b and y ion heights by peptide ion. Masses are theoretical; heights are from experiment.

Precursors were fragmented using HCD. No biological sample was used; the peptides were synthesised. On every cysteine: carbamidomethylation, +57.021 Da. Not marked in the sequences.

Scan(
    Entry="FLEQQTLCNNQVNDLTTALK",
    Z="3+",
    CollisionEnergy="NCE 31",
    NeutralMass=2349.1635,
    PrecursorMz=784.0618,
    mz_values=[147.11,260.20,261.16,331.23,390.20,432.28,438.25,487.78,518.26,533.33,646.32,646.41,747.37,761.44,860.45,875.48,974.55,1020.48,1102.61,1134.52,1216.65,1248.57,1330.70,1376.63,1589.74],
    intensity_values=[30.32,18.57,48.97,23.19,12.01,20.63,5.32,2.07,9.39,19.06,9.52,18.87,12.94,22.08,9.90,100.00,48.95,5.37,12.77,2.85,6.80,0.46,0.98,1.06,0.29],
    annotation=["y1+","y2+","b2+","y3+","b3+","y4+","y8++","y9++","b4+","y5+","b5+","y6+","b6+","y7+","b7+","y8+","y9+","b8+","y10+","b9+","y11+","b10+","y12+","b11+","b13+"]
)

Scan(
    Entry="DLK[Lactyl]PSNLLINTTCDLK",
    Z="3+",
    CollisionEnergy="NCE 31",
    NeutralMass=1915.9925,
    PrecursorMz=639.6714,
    mz_values=[147.11,229.12,260.20,364.18,375.22,420.73,429.23,477.27,482.74,526.29,590.83,595.83,727.36,840.45,844.95,953.53,1066.61,1304.69],
    intensity_values=[40.09,55.27,36.72,6.62,12.40,15.56,100.00,1.56,3.67,15.27,1.32,5.54,51.71,89.31,1.86,12.02,2.22,1.13],
    annotation=["y1+","b2+","y2+","b6++","y3+","b7++","b3+","b8++","y8++","b4+","b10++","y10++","b6+","b7+","y14++","b8+","b9+","y11+"]
)

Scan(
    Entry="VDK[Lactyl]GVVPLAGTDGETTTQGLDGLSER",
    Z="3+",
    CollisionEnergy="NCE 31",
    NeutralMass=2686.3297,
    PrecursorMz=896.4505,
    mz_values=[175.12,304.16,335.69,384.22,391.19,415.22,440.76,472.24,476.28,504.28,561.30,571.31,588.80,639.32,641.34,670.38,676.33,703.84,767.43,789.41,789.87,846.43,857.43,868.90,880.51,904.42,921.46,951.55,974.49,1008.57,1009.49,1075.54,1109.62,1149.08,1176.59,1277.63,1281.67,1406.68,1410.71,1463.70,1578.72,1612.81,1807.83],
    intensity_values=[42.50,19.35,3.47,6.65,55.18,25.39,2.56,69.19,12.09,6.07,40.70,99.80,6.61,6.56,0.77,56.64,38.13,2.39,6.67,20.43,2.69,100.00,2.14,3.84,7.62,3.05,2.77,8.69,29.96,4.26,45.92,40.45,1.03,0.33,29.35,26.17,0.60,10.18,2.14,9.15,18.16,0.61,6.84],
    annotation=["y1+","y2+","b6++","b7++","y3+","b3+","b8++","b4+","b9++","y4+","y5+","b5+","y11++","y12++","b13++","b6+","y6+","y13++","b7+","y7+","y15++","y8+","b17++","y17++","b8+","y18++","b18++","b9+","y9+","b10+","y20++","y10+","b11+","b23++","y11+","y12+","b13+","y13+","b14+","y14+","y15+","b16+","y18+"]
)

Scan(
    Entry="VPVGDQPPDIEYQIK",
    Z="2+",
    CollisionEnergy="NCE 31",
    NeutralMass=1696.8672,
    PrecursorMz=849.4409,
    mz_values=[147.11,197.13,260.20,296.20,353.22,388.26,468.25,503.27,551.32,551.79,596.30,680.36,751.38,790.41,793.45,799.91,905.44,908.47,1005.53,1018.52,1102.58,1147.56,1230.64,1310.63,1345.66,1402.68,1438.68,1501.75,1551.77],
    intensity_values=[22.41,100.00,27.25,13.79,6.71,7.09,34.30,6.58,23.21,6.82,36.82,15.99,1.69,1.02,7.10,28.22,1.73,10.52,25.42,5.56,99.95,28.93,7.31,3.72,4.27,24.27,2.27,5.46,0.69],
    annotation=["y1+","b2+","y2+","b3+","b4+","y3+","b5+","y8++","y4+","y9++","b6+","y5+","y13++","b8+","y6+","y14++","b9+","y7+","y8+","b10+","y9+","b11+","y10+","b12+","y11+","y12+","b13+","y13+","b14+"]
)

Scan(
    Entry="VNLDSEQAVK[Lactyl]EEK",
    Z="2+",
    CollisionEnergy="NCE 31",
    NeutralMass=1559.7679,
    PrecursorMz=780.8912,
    mz_values=[147.11,214.12,276.16,327.20,388.21,405.20,442.23,529.26,605.31,674.34,704.38,731.36,775.42,786.36,903.48,1032.52,1119.55,1156.58,1234.58,1347.66,1414.67],
    intensity_values=[33.52,100.00,20.53,7.35,3.40,11.18,12.21,4.43,31.25,8.15,22.23,3.61,21.89,4.63,22.02,13.16,35.21,0.61,34.38,8.20,0.92],
    annotation=["y1+","b2+","y2+","b3+","y6++","y3+","b4+","b5+","y4+","y11++","y5+","y12++","y6+","b7+","y7+","y8+","y9+","b10+","y10+","y11+","b12+"]
)